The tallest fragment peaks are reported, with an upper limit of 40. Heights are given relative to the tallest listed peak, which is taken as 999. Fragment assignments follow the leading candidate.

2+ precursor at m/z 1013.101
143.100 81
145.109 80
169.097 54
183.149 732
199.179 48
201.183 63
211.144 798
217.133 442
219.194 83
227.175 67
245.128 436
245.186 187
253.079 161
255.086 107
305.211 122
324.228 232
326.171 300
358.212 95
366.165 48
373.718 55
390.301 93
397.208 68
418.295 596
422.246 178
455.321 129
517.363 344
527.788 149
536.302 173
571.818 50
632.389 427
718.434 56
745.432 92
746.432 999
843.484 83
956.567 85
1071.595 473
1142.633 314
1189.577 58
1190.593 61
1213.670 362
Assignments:
m/z 245.186: y2
m/z 455.321: y4
m/z 418.295: b1
m/z 517.363: b2
m/z 632.389: b3
m/z 746.432: b4
m/z 843.484: b5
m/z 956.567: b6
m/z 1071.595: b7
m/z 1142.633: b8
m/z 1213.670: b9
m/z 227.175: y2-H2O
m/z 390.301: a1
m/z 718.434: a4
m/z 169.097: int(AP)
m/z 183.149: int(PL-CO)
m/z 211.144: int(PL)
m/z 217.133: int(PF-CO)
m/z 245.128: int(PF)
m/z 324.228: int(LPL)
m/z 326.171: int(PLD)
m/z 358.212: int(PFL)
m/z 397.208: int(PLDA)
m/z 305.211: cleaved tag
Best match: [iTRAQ8plex]-LVDNPLDAAPFLPLLL
Probability: 0.99
Elemental formula: C90[13C]7H157N20[15N]O25 | Matched intensity: 83% | Bonds covered: 11 of 15 | Precursor neutral mass: 2024.187 Da | Termini: one end was not made by the enzyme | Residues whose order the peaks leave open: P10-L12, P13-L14

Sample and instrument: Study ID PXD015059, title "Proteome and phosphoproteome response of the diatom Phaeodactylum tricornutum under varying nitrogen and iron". Sample from Phaeodactylum tricornutum. Trypsin digestion, iTRAQ 8-plex labelling, fractionation, IMAC phosphopeptide enrichment for phospho runs, LC-MS/MS on LTQ Orbitrap Velos or Velos Pro. Recorded for this sample: material: cells. Proteins were subjected to digestion with trypsin. Acquired on LTQ Orbitrap Velos.